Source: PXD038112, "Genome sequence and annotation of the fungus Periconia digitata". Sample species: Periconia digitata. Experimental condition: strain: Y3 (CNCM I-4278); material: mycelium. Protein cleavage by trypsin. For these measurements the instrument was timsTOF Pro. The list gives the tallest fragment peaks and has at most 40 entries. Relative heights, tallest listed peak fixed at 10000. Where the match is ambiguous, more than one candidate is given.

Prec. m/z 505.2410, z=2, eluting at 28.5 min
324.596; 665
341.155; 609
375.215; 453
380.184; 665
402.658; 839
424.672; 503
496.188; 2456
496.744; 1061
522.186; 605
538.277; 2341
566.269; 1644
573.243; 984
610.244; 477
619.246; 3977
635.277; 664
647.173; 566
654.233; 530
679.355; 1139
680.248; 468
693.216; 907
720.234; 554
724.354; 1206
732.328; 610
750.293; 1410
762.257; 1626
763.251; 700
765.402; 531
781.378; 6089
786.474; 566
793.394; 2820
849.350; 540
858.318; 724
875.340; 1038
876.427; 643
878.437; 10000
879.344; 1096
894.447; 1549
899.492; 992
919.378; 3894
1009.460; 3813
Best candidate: MPGWYDIK
Reliability: firm
Molecular formula: C48H68N10O12S
Calculated monoisotopic mass: 1008.4739 Da
Mass error: -6.4 ppm
Matched intensity: 44%
Protein: Acyl-protein thioesterase 1 (PDIGIT_LOCUS1334, A0A9W4U3A8)
Protein's organism: Periconia digitata
Precursor neutral mass: 1008.467 Da
Identified fragments:
341.155,int(PGW)
375.215,y3
538.277,y4
619.246,int(PGWYD)
635.277,b5
724.354,y5
732.328,int(PGWYDI)
750.293,b6
781.378,y6
878.437,y7